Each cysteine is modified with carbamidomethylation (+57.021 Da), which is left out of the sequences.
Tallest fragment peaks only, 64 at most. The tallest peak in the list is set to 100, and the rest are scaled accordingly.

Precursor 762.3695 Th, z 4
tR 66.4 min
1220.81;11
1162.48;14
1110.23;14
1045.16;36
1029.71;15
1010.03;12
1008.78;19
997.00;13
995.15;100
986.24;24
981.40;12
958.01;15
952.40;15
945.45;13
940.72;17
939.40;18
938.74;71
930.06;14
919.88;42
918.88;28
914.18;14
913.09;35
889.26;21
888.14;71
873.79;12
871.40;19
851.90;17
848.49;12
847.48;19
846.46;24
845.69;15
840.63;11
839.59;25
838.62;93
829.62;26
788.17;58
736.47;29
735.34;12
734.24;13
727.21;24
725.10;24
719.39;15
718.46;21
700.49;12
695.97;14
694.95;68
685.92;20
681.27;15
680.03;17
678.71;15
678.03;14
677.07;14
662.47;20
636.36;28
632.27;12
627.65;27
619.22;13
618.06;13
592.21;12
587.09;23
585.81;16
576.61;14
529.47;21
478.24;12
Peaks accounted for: 995.15 = y(16)^2 or y(7), 838.62 = y(13)^2, 888.14 = y(14)^2, 938.74 = y(15)^2, 788.17 = y(12)^2, 1045.16 = y(17)^2, 736.47 = b(13)^2, 636.36 = b(11)^2, 829.62 = b(15)^2, 529.47 = b(9)^2, 685.92 = b(12)^2, 585.81 = b(10)^2 or b(16)^3, 958.01 = b(17)^2
ID: YKAEEHTVVLTVTGEPCHFPFQ(deam)YHR [0.35]

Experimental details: Species: Homo sapiens. Experimental condition: material: blood plasma, immunodepleted of 14 abundant proteins. Proteolysis was carried out with trypsin. Precursors were fragmented using CID; instrument: LTQ Orbitrap Elite. Low-resolution MS/MS; allow 0.5 m/z on fragment masses.